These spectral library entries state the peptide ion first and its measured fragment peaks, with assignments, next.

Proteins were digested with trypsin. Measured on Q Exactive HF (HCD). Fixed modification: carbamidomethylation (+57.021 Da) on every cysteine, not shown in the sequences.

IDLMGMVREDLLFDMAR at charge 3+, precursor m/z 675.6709
169.133 ... 4, 175.119 ... 5 = y1, 183.112 ... 5
201.123 ... 12 = a2, 217.137 ... 3, 229.117 ... 22 = b2
296.197 ... 2, 314.206 ... 2 = a3, 342.201 ... 15 = b3
360.164 ... 2, 377.195 ... 20 = y3, 379.232 ... 3
492.221 ... 7 = y4, 633.318 ... 4 = y10(2+), 639.290 ... 17 = y5
682.851 ... 7 = y11(2+), 688.304 ... 5, 748.372 ... 8 = y12(2+)
752.375 ... 8 = y6, 767.878 ... 2 = y13-H2O(2+), 776.882 ... 100 = y13(2+)
801.392 ... 2, 819.346 ... 3, 842.402 ... 74 = y14(2+)
865.459 ... 9 = y7, 898.944 ... 74 = y15(2+), 932.430 ... 5
947.452 ... 2 = y16-H2O(2+), 956.458 ... 67 = y16(2+), 980.481 ... 2 = y8
1045.509 ... 3 = b9, 1047.454 ... 3, 1109.525 ... 3 = y9
1160.542 ... 6 = b10, 1176.571 ... 5, 1248.603 ... 2 = y10-NH3
1273.626 ... 5 = b11, 1307.615 ... 4, 1420.693 ... 4
1535.725 ... 5 = y13-NH3
Certainty: confident

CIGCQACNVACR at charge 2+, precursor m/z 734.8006
110.071 ... 14, 123.741 ... 4, 129.102 ... 17
133.043 ... 8 = a1, 136.075 ... 8, 175.118 ... 12 = y1
231.123 ... 46, 235.143 ... 9, 246.126 ... 79 = a2
266.161 ... 26, 274.121 ... 18 = b2, 331.142 ... 9 = b3
335.151 ... 11 = y2, 348.171 ... 5, 406.186 ... 20 = y3
480.705 ... 5, 505.255 ... 6 = y4, 507.231 ... 4
602.305 ... 11, 619.299 ... 9 = y5, 661.830 ... 17
670.835 ... 24, 725.354 ... 13, 725.851 ... 13
726.334 ... 6, 750.382 ... 5, 779.326 ... 22 = y6
850.363 ... 40 = y7, 941.963 ... 5, 965.406 ... 7
970.477 ... 12, 978.418 ... 25 = y8, 991.517 ... 9
1106.557 ... 6, 1128.450 ... 5, 1138.439 ... 11
1139.422 ... 7, 1195.475 ... 86 = y10, 1203.608 ... 100
1311.663 ... 5
Certainty: confident

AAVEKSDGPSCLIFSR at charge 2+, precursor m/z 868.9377
129.102 ... 31, 143.081 ... 9 = b2, 147.112 ... 7
175.118 ... 12 = y1, 197.128 ... 11, 229.118 ... 11 = VE internal
240.135 ... 30 = EK-H2O internal, 242.149 ... 23 = b3, 258.144 ... 8 = EK internal
262.150 ... 9 = y2, 304.018 ... 9, 371.191 ... 23 = b4
379.195 ... 8, 409.218 ... 18 = y3, 522.299 ... 9 = y4
586.317 ... 13 = b6, 672.309 ... 7, 683.340 ... 8 = b7-H2O
683.839 ... 41 = y12(2+), 701.342 ... 27 = b7, 748.360 ... 33 = y13(2+)
758.364 ... 9 = b8, 767.344 ... 8, 797.898 ... 19 = y14(2+)
833.400 ... 12, 836.384 ... 9, 836.911 ... 11
842.111 ... 8, 859.927 ... 31 = p-H2O(2+), 959.965 ... 13
979.507 ... 29 = y8, 980.490 ... 9, 1036.519 ... 84 = y9
1151.553 ... 41 = y10, 1182.555 ... 9, 1183.561 ... 9
1238.580 ... 100 = y11, 1328.629 ... 8, 1366.658 ... 24 = y12
1495.726 ... 18 = y13
Certainty: confident

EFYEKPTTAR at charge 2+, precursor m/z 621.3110
102.054 ... 4 = a1, 110.071 ... 9, 120.080 ... 4 = imm. F
129.102 ... 48, 130.085 ... 7, 136.075 ... 67 = imm. Y
147.112 ... 8, 175.118 ... 9 = y1, 199.070 ... 4
204.134 ... 11, 217.080 ... 7, 231.111 ... 7
240.134 ... 16, 245.075 ... 9, 246.125 ... 6
249.122 ... 31 = a2, 259.106 ... 5 = b2-H2O, 277.117 ... 28 = b2
293.112 ... 13 = YE internal, 315.163 ... 4, 333.175 ... 4
337.201 ... 8 = y6(2+), 394.174 ... 5, 422.167 ... 10 = b3-H2O
432.241 ... 6, 440.178 ... 8 = b3, 448.249 ... 5 = y4
483.254 ... 24 = y8(2+), 545.302 ... 100 = y5, 556.788 ... 17 = y9(2+)
569.301 ... 7, 603.283 ... 5, 611.769 ... 7
612.303 ... 63 = p-H2O(2+), 670.348 ... 12, 673.396 ... 36 = y6
763.430 ... 8, 802.439 ... 34 = y7, 833.408 ... 8
965.497 ... 27 = y8
Certainty: confident